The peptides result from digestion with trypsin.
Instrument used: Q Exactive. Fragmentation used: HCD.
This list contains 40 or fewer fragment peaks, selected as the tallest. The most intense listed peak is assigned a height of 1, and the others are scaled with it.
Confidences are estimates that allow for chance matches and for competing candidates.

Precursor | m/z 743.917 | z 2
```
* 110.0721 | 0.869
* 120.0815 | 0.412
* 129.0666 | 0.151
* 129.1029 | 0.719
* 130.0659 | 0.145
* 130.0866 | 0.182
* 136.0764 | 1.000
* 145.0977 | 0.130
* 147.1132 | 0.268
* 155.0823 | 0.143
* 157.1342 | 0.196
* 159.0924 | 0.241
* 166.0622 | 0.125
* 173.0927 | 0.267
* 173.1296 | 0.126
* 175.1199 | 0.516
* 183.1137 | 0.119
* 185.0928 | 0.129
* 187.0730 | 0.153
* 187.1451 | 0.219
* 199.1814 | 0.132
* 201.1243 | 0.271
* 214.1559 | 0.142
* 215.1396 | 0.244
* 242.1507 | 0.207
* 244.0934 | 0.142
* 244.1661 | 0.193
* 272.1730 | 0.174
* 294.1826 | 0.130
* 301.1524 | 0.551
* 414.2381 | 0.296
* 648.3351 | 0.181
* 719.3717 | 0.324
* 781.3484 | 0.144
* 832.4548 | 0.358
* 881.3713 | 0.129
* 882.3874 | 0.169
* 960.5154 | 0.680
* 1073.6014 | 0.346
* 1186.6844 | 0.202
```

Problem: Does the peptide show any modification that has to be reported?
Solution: No modifications to list.

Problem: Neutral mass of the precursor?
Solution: In daltons, 1485.819, from (m/z − 1.00728) × 2.

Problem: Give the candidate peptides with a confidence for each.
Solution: TAQLIQLATAATER
Match probability: 0.99

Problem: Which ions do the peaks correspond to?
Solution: {"175.1199": "y1", "648.3351": "y6", "719.3717": "y7", "832.4548": "y8", "960.5154": "y9", "1073.6014": "y10", "1186.6844": "y11", "173.0927": "b2", "301.1524": "b3", "414.2381": "b4", "155.0823": "b2-H2O", "145.0977": "a2"}

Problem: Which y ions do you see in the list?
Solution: y1, y6, y7, y8, y9, y10 and y11.

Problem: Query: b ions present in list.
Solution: b2, b3 and b4.